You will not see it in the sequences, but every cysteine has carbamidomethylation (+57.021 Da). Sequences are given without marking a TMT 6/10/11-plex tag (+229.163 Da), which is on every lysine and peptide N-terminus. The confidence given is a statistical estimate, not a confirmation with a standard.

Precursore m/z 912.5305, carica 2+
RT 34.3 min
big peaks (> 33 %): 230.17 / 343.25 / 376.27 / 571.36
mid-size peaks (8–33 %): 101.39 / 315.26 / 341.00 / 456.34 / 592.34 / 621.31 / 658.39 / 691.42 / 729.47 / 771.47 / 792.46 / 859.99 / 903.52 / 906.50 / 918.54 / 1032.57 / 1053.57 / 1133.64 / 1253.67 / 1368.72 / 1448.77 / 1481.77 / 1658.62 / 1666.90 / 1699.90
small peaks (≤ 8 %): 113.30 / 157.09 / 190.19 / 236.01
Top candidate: IIDSLFNTVTDK, probability 99%
Mods: only the fixed ones
Chemical formula: C77[13C]8H140N16[15N]2O25
Calculated monoisotopic mass: 1823.0446 Da
Precursor mass error: +1.0 ppm
Matched intensity: 83%
Cleavages seen: 10 of 11
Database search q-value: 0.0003
Source protein: UDP-glucose 6-dehydrogenase (UGDH, Q5F3T9)
Residues the ladder does not order: T10-D11
Peak annotations: [(230.17, "whole tag"), (315.26, "a1"), (343.25, "b1"), (376.27, "y1"), (456.34, "b2"), (571.36, "b3"), (592.34, "y3"), (658.39, "b4"), (691.42, "y4"), (771.47, "b5"), (792.46, "y5"), (903.52, "prec-H2O^2"), (906.50, "y6"), (918.54, "b6"), (1032.57, "b7"), (1053.57, "y7"), (1133.64, "b8"), (1253.67, "y9"), (1368.72, "y10"), (1448.77, "b11"), (1481.77, "y11")]

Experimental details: Species: Gallus gallus. The sample: strain: specific-pathogen-free chicken; material: bursa of Fabricius; fraction: 8. The enzyme used for digestion was trypsin. Recorded with HCD fragmentation (instrument: Q Exactive Plus).